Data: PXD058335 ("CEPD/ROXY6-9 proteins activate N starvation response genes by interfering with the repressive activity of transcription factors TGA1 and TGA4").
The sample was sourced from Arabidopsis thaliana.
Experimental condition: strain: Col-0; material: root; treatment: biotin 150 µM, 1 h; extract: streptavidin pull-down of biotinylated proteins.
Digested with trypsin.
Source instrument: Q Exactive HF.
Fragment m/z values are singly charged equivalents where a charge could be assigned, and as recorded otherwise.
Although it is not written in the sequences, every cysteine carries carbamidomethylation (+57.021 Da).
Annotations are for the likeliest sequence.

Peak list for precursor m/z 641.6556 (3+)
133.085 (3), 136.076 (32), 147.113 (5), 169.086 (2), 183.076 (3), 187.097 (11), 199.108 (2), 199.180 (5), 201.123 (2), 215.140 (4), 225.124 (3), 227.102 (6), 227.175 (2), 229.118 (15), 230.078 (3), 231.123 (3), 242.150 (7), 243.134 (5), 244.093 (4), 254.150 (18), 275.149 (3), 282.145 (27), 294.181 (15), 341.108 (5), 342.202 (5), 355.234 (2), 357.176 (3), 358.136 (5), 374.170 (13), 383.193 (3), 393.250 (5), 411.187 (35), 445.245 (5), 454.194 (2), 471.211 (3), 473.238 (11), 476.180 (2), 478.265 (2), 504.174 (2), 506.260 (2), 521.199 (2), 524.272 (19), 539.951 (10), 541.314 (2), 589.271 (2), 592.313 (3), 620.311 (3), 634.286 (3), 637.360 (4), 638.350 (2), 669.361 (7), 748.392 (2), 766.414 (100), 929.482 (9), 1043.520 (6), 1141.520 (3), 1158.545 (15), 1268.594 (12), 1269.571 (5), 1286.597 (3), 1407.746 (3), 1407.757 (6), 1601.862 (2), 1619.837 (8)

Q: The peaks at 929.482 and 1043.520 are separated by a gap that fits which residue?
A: Here the gap is 114.038, a match for asparagine (N) with its residue mass of 114.043.

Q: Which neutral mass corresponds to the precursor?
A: By the relation M = (m/z − 1.00728) × 3, M is 1921.945 Da.

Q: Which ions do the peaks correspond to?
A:
136.076 immonium Y
147.113 y1
183.076 b2
199.108 int(PE-CO)
199.180 int(LL-CO)
201.123 int(VE-CO)
215.140 int(EL-CO)
225.124 int(EL-H2O)
227.102 int(PE)
227.175 int(LL)
229.118 int(VE)
230.078 int(DN)
242.150 int(LQ)
243.134 int(EL)
244.093 int(QD)
254.150 a3
282.145 b3
294.181 y2
342.202 int(VEL)
355.234 int(LLQ)
357.176 int(LQD)
358.136 int(QDN)
374.170 int(PEF)
383.193 a4
393.250 y3
411.187 b4
473.238 int(PEFV)
506.260 b5-H2O
521.199 int(QDNY)
524.272 b5
620.311 int(PEFVF)
637.360 b6
669.361 y5
748.392 b7-NH3
766.414 y6
929.482 y7
1043.520 y8
1141.520 y9-NH3
1158.545 y9
1268.594 y10-H2O
1269.571 y10-NH3
1286.597 y10

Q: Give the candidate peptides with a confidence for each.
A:
1) (pyro)-QAVELLQDNYPEFVFK (very high)

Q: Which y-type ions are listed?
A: y1, y2, y3, y5, y6, y7, y8, y9 and y10.

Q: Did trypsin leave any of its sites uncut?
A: Count: 0.